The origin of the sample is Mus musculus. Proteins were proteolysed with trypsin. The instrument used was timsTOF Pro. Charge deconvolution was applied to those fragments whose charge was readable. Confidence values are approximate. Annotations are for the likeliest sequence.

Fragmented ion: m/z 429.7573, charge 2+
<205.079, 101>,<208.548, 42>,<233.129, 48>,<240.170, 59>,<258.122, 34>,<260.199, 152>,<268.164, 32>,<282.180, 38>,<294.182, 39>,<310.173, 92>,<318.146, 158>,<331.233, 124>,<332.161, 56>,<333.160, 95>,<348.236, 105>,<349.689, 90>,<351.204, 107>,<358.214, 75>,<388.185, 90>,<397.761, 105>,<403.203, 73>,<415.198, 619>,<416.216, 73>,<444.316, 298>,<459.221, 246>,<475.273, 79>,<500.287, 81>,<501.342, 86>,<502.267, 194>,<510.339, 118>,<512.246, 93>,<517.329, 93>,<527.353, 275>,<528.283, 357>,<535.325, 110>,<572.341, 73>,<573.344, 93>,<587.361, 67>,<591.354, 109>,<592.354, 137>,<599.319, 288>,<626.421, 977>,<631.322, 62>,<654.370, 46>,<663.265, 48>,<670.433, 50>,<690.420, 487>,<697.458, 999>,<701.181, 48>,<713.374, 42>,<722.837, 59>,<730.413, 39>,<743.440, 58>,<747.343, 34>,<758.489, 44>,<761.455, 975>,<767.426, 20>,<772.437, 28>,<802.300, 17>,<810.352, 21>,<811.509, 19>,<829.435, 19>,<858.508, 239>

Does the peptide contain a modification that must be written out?
Yes. Modification list: oxidation on M4.

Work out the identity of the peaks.
260.199 y(2) | 331.233 y(3) | 444.316 y(4) | 591.354 y(5) | 690.420 y(6) | 761.455 y(7) | 268.164 b(3) | 415.198 b(4) | 528.283 b(5) | 599.319 b(6) | 527.353 y(5)-CH4SO | 626.421 y(6)-CH4SO | 697.458 y(7)-CH4SO | 535.325 b(6)-CH4SO | 240.170 a(3) | 500.287 a(5) | 397.761 precursor-CH4SO^2 | 858.508 precursor | 318.146 AVM[Oxidation] internal | 332.161 M[Oxidation]LA internal

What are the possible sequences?
1) PAVM[Oxidation]LALK (99%)

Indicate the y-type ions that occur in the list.
y2, y3, y4, y5, y6 and y7.

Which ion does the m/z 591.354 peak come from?
For m/z 591.354, the assignment is y(5): the last 5 residues (MLALK), charge 1+.